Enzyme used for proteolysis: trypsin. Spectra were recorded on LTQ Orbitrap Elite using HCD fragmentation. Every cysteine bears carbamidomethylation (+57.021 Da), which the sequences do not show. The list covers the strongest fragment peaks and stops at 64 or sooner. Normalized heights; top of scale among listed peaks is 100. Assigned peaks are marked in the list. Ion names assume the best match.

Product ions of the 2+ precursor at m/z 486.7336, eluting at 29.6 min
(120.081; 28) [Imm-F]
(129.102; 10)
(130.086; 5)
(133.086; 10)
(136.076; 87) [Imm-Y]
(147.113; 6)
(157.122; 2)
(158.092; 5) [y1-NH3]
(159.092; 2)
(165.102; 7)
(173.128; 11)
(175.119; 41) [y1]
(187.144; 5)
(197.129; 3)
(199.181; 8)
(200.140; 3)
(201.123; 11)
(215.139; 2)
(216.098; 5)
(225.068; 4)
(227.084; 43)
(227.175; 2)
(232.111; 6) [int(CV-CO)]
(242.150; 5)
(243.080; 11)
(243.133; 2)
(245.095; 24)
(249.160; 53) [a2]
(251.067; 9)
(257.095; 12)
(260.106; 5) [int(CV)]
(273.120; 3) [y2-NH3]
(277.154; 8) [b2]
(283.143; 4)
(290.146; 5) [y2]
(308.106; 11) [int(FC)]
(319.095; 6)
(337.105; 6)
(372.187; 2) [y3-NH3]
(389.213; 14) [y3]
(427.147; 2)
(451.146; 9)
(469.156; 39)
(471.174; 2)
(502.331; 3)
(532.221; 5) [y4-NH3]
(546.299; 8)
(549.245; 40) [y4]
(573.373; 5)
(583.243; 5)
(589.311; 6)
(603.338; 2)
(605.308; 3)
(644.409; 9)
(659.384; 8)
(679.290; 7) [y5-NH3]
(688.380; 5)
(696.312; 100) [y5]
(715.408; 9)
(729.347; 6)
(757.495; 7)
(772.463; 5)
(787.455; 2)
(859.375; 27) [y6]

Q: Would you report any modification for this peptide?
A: The answer is no.

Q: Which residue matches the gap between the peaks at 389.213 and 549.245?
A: That is a gap of 160.032, so it matches cysteine (C) with carbamidomethylation (residue mass 160.031).

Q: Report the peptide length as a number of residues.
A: 7 residues long.

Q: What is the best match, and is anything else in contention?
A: LYFCVDR (prob. 0.99)

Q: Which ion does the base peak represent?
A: The peak at m/z 696.312 is assigned to y5, which represents the last 5 residues (FCVDR), charge 1+.

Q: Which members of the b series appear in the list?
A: b2.